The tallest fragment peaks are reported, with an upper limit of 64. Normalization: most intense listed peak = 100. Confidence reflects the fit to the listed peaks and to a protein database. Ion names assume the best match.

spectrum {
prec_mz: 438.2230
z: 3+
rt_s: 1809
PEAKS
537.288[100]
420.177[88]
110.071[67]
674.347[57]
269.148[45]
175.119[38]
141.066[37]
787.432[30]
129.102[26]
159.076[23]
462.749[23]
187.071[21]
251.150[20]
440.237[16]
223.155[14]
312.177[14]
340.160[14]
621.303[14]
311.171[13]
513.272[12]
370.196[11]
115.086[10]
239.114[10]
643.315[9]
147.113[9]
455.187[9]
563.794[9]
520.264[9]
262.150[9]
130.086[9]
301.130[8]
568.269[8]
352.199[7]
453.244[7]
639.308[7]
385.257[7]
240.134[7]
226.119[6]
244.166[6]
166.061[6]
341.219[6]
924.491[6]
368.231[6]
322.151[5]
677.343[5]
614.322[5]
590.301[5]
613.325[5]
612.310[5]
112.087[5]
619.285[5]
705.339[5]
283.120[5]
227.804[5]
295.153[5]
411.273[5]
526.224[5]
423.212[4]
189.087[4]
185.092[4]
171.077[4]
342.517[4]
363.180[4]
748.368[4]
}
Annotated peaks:
537.288  y4
110.071  Imm-H
674.347  y5
269.148  y4++
175.119  y1
787.432  y6
159.076  a2
462.749  y7++
187.071  b2
251.150  internal HL
440.237  y3
223.155  internal HL-CO
312.177  y2
340.160  internal TTH
621.303  y10++
513.272  y8++
239.114  internal TH
455.187  internal DTTH
563.794  y9++
520.264  y4-NH3
352.199  internal THL
453.244  internal TTHL
639.308  b6
226.119  internal PQ
924.491  y7
322.151  internal TTH-H2O
612.310  y10-H2O++
112.087  Imm-R-NH3
295.153  y2-NH3
526.224  b5
423.212  y3-NH3
342.517  y8+++
363.180  internal HPQ
Likeliest peptide: ADTTHLHPQHR (confidence 99%)
Formula: C55H85N21O17
Mass error: +3.0 ppm
Intensity explained: 65%
Source protein: Protein PAT1 homolog 1 (Patl1, Q3TC46)
Position in protein: 352-362
Taxon: Mus musculus
Measured neutral mass: 1311.647 Da
Residues whose order the peaks leave open: none

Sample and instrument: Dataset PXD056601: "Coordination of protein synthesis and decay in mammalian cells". The biological material was derived from Mus musculus. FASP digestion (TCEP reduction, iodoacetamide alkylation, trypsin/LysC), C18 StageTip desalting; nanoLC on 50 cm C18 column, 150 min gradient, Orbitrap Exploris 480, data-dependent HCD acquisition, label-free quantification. The protein sample was treated with trypsin for digestion. Run on Orbitrap Exploris 480, fragmented with HCD.